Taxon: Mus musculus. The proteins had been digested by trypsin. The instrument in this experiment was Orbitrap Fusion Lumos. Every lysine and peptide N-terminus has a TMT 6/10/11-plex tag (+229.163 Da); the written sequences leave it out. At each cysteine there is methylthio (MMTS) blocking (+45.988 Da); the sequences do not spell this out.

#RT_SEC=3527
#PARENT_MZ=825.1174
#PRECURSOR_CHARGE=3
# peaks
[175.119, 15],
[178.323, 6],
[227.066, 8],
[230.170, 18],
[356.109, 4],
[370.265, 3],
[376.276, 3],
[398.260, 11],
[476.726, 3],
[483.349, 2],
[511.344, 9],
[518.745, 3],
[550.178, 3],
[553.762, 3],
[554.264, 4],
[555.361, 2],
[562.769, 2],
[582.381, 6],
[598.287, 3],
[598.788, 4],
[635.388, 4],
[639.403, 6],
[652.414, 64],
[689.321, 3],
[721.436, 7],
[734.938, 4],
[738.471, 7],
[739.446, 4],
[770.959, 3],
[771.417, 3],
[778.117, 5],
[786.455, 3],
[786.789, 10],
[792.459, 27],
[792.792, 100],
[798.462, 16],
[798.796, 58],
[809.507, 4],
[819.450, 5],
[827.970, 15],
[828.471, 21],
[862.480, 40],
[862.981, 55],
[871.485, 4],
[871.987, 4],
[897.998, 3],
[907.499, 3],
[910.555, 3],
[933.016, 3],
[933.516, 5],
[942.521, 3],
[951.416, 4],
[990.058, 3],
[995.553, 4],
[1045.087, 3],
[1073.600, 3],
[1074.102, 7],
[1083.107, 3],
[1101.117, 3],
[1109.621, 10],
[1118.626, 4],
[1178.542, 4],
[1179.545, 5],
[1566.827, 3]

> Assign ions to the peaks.
y1 = 175.119, y5 = 555.361, y6 = 652.414, b2 = 398.260, b3 = 511.344, b4 = 582.381, b5 = 639.403, b6 = 738.471, b7 = 809.507, b8 = 910.555, b13++ = 734.938, b15++ = 827.970, y6-NH3 = 635.388, y7-H3PO4 = 721.436, y9-H3PO4 = 907.499, y19-H3PO4++ = 933.016, b16-H3PO4++ = 862.480, a2 = 370.265, a3 = 483.349, prec-H3PO4+++ = 792.459, prec-NH3+++ = 819.450, whole tag = 230.170, b15++ 13C = 828.471, b16-H3PO4++ 13C = 862.981, y19-H3PO4++ 13C = 933.516

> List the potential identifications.
PAIAGVATTTSLRADS[Phospho]PPAVIR
Confidence in the match: almost certain
Next best: none

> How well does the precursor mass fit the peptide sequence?
By calculation the m/z is 825.1174, which means an error of 0.0 ppm.

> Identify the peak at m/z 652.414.
Ion y6 is the peak at m/z 652.414: the last 6 residues (PPAVIR), charge 1+.

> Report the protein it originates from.
Nascent polypeptide-associated complex subunit alpha, muscle-specific form (Naca, P70670), residues 550 to 571.

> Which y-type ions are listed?
y1, y5 and y6.